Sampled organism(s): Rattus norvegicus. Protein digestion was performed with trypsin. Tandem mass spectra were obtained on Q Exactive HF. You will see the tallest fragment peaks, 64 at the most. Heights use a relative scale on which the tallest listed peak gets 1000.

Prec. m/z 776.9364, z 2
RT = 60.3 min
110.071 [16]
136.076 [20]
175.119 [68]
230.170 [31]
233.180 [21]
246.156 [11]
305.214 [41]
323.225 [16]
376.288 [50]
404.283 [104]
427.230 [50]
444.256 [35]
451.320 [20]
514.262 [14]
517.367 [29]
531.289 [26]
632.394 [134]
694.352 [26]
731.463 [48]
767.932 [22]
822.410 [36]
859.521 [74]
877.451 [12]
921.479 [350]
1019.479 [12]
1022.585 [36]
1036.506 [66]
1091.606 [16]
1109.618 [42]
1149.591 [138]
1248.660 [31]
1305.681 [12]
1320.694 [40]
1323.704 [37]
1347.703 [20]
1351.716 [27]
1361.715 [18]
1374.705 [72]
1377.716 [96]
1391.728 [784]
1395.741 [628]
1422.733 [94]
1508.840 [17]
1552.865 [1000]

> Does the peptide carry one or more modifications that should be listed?
Yes, report a TMTpro tag on the N-terminus.

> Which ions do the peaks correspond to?
136.076 is imm. Y | 175.119 is y1 | 246.156 is y2 | 305.214 is tag ion | 376.288 is a1 | 404.283 is b1 | 427.230 is y4-NH3 | 444.256 is y4 | 514.262 is y5-NH3 | 517.367 is b2 | 531.289 is y5 | 632.394 is b3 | 694.352 is y6 | 731.463 is b4 | 767.932 is prec-H2O++ | 822.410 is y7 | 859.521 is b5 | 921.479 is y8 | 1019.479 is y9-NH3 | 1022.585 is b6 | 1036.506 is y9 | 1091.606 is b7-H2O | 1109.618 is b7 | 1149.591 is y10 | 1552.865 is prec

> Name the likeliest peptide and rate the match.
(+304.21)-VLDVQYSPTAR (secure, 99%)

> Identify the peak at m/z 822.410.
What appears at m/z 822.410 is y7, namely the last 7 residues (QYSPTAR), charge 1+.

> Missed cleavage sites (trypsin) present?
No missed cleavages.